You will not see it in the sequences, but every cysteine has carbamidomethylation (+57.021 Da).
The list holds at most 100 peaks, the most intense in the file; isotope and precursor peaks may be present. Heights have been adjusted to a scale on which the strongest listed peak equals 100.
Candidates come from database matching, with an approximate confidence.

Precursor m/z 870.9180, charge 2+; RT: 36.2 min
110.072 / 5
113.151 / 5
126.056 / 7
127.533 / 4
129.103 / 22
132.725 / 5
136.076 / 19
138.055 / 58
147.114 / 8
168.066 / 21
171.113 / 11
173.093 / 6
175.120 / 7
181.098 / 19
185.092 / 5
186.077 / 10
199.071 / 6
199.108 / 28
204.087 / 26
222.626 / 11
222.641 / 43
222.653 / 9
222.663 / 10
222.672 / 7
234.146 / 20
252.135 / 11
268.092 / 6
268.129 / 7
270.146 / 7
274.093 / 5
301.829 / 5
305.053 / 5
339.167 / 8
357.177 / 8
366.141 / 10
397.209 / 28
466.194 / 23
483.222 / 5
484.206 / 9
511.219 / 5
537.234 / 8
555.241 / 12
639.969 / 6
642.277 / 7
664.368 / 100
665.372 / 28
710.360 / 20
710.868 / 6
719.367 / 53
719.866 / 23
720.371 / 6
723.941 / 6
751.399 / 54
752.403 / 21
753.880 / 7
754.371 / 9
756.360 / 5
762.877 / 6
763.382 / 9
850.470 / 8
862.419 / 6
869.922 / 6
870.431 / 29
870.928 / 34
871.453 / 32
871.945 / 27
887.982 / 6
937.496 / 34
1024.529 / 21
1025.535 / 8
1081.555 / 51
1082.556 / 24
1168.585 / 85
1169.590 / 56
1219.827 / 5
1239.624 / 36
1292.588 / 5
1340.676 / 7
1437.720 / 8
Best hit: ESSPTASGSSVSPGLYSK
Confidence: firm
Lower-ranked matches: none
Modifications: none | Formula: C73H117N19O30 | Theoretical neutral mass: 1739.8214 Da | Precursor error: +0.0 ppm | Cleavages seen: 14 of 17 | Source protein: Fermitin family homolog 1 (FERMT1, Q9BQL6) | Protein's organism: Homo sapiens | Residues the ladder does not order: E1-S2, P13-L15
Peak assignments: 129.10 is y1-H2O, 136.08 is imm Y, 147.11 is y1, 171.11 is internal-GL, 173.09 is internal-TA, 181.10 is internal-PT-H2O, 185.09 is internal-SP, 199.07 is b2-H2O, 199.11 is internal-PT, 234.15 is y2, 252.14 is internal-PTA-H2O, 270.15 is internal-PTA, 357.18 is internal-SPTA, 397.21 is y3, 484.21 is b5-H2O, 555.24 is b6-H2O, 642.28 is b7-H2O, 664.37 is y6, 665.37 is y6 M+1, 710.36 is y15-H2O++, 710.87 is y15-H2O++ M+1, 719.37 is y15++, 719.87 is y15++ M+1, 720.37 is y15++ M+2, 751.40 is y7, 752.40 is y7 M+1, 753.88 is y16-H2O++, 754.37 is y16-NH3++, 762.88 is y16++, 763.38 is y16++ M+1, 850.47 is y8, 937.50 is y9, 1024.53 is y10, 1025.54 is y10 M+1, 1081.56 is y11, 1082.56 is y11 M+1, 1168.59 is y12, 1169.59 is y12 M+1, 1239.62 is y13, 1340.68 is y14, 1437.72 is y15

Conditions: Taxon: Homo sapiens. Sample conditions: material: bladder tissue; method: LC-MS/MS, Q Exactive HF. Fragmentation mode: HCD.